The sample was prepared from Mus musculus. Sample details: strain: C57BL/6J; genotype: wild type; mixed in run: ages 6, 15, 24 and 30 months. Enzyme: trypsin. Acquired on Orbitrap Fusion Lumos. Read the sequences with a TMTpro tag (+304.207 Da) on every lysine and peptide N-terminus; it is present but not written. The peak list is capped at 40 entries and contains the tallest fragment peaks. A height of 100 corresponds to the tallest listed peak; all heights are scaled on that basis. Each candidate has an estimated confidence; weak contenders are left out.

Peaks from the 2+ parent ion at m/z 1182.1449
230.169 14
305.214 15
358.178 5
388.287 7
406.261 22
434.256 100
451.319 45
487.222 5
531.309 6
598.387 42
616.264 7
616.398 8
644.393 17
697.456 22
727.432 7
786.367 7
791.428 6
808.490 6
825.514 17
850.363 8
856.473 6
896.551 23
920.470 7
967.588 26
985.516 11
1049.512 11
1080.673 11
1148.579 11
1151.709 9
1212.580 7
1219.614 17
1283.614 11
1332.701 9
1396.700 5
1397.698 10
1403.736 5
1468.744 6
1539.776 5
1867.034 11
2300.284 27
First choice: EPLM[+15.9949]EEYAIAAQVFK
Chance of being right: 99%
Modifications: oxidation on M4
Mass error: +0.5 ppm
Bonds covered: 14 of 14
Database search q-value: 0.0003
Taxon: Mus musculus
Annotated peaks:
451.319: y1
598.387: y2
697.456: y3
825.514: y4
896.551: y5
967.588: y6
1080.673: y7
1151.709: y8
434.256: b1
531.309: b2
644.393: b3
791.428: b4
920.470: b5
1049.512: b6
1212.580: b7
1283.614: b8
1396.700: b9
808.490: y4-17
727.432: b4-64
856.473: b5-64
985.516: b6-64
1148.579: b7-64
1219.614: b8-64
1332.701: b9-64
1403.736: b10-64
406.261: a1
616.398: a3
358.178: int(PLM[+15.9949])
487.222: int(PLM[+15.9949]E)
616.264: int(PLM[+15.9949]EE)
305.214: tag ion